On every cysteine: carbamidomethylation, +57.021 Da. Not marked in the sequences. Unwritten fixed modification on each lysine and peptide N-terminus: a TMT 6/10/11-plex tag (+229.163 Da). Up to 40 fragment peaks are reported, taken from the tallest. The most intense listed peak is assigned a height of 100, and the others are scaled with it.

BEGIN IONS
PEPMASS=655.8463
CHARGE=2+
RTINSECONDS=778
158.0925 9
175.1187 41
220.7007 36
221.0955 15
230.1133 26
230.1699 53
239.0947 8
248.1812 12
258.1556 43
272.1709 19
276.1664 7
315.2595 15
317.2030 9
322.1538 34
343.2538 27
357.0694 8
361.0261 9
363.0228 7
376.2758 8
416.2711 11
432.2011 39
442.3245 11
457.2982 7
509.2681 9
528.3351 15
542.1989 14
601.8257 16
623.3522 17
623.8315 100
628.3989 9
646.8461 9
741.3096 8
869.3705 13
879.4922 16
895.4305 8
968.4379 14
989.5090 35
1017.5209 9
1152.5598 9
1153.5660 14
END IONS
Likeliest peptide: LVGAHGDCPR (99%)
Precursor error: +1.3 ppm; Explained intensity: 36%; Cleavages seen: 6 of 9; Neutral mass: 1309.678 Da
Identified fragments:
y1-17	158.0925
y1	175.1187
whole tag	230.1699
y2	272.1709
a1	315.2595
b1	343.2538
y3	432.2011
b2	442.3245
parent-18^2+	646.8461
y6	741.3096
y8	869.3705
b7	879.4922
y9	968.4379

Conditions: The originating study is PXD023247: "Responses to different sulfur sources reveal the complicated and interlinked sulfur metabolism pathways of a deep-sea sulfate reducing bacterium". Sample from Oceanidesulfovibrio marinus. The sample: run type: fraction series; strain: CS1; material: cells. The proteins underwent trypsin digestion. The mass spectrometer used was Q Exactive Plus, with HCD as the fragmentation method.